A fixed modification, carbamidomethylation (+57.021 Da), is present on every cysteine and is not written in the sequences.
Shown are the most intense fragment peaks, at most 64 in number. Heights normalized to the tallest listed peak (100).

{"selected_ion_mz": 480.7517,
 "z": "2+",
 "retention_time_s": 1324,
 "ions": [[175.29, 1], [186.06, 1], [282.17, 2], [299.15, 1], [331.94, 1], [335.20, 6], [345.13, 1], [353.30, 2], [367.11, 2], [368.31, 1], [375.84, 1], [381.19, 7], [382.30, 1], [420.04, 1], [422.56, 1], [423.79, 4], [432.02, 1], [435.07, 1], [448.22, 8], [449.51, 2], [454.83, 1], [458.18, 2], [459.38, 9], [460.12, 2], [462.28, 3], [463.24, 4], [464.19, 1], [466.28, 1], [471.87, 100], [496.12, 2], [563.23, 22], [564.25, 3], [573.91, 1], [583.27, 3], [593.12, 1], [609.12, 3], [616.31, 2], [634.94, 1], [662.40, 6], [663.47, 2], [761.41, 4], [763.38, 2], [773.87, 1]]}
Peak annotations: 335.20 -> y2 +CR; 448.22 -> y3 +I; 563.23 -> y4 +D; 662.40 -> y5 +V; 761.41 -> y6 +V; 471.87 -> precursor-H2O++; 564.25 -> y4 13C; 663.47 -> y5 13C
Proposed peptide: QAVVDICR [99%]
Modifications: only the fixed ones
Formula: C39H69N13O13S
Theoretical neutral mass: 959.4859 Da
Precursor mass error: +3.1 ppm
Intensity explained: 68%
Bond coverage: 5 of 7
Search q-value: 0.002
Measured neutral mass: 959.489 Da
Order taken from the database: Q1-A2, C7-R8

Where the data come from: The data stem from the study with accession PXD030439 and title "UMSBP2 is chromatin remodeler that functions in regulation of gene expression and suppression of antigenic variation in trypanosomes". The sample material stems from Trypanosoma brucei. Experimental condition: material: cell lysate; treatment: affinity pull-down with TbUMSBP2 bait; extract: high-salt eluate, SDS-PAGE gel band, tryptic digest. Protease used: trypsin. Instrument: LTQ Orbitrap, CID. Fragment tolerance: 0.5 m/z.